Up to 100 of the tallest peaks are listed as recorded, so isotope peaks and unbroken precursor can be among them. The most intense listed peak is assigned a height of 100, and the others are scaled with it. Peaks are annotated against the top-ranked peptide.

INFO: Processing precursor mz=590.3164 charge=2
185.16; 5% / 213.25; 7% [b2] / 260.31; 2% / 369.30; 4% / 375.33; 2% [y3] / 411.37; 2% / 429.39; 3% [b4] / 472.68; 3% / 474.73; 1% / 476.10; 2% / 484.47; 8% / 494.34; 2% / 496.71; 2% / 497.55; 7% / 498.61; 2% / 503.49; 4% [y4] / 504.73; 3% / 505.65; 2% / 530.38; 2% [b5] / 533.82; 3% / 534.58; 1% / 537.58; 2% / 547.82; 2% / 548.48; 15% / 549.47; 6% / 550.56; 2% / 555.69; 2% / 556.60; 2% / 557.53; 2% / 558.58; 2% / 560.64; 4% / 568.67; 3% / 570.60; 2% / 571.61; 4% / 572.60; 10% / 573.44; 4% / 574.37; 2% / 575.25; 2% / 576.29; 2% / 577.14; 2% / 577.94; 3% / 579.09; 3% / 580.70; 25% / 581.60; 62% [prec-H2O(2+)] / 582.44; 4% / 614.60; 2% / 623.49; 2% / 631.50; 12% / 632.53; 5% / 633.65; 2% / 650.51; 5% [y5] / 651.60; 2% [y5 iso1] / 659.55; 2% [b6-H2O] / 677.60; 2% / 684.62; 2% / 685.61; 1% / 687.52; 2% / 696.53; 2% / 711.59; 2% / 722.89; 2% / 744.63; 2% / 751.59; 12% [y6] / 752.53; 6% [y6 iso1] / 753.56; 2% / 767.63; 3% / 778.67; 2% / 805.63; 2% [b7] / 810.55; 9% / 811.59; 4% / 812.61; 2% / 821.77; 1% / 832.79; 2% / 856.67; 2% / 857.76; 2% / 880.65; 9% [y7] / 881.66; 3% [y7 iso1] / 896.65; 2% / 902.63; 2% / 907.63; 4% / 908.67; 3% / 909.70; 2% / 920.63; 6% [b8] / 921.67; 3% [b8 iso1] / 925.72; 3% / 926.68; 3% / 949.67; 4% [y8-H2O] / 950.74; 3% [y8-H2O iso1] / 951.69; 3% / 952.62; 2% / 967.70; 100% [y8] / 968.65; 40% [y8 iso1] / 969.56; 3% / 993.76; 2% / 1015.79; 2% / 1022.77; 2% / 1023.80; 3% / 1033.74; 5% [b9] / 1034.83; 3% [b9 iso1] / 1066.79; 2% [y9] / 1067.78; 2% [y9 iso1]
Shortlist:
  IVSETFQDIK - confident
PTMs: none; Elemental formula: C53H86N12O18; Calculated mass: 1178.6183 Da; Precursor mass error: -0.0 ppm; Share of listed intensity explained: 54%; Bonds covered: 9 of 9; Neutral mass: 1178.618 Da; Order taken from the database: none

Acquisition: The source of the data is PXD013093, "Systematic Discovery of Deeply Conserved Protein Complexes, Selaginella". The material is from Selaginella moellendorffii. Enzyme used for proteolysis: trypsin. Recorded on Orbitrap Fusion Lumos. Fragment tolerance: 0.5 m/z.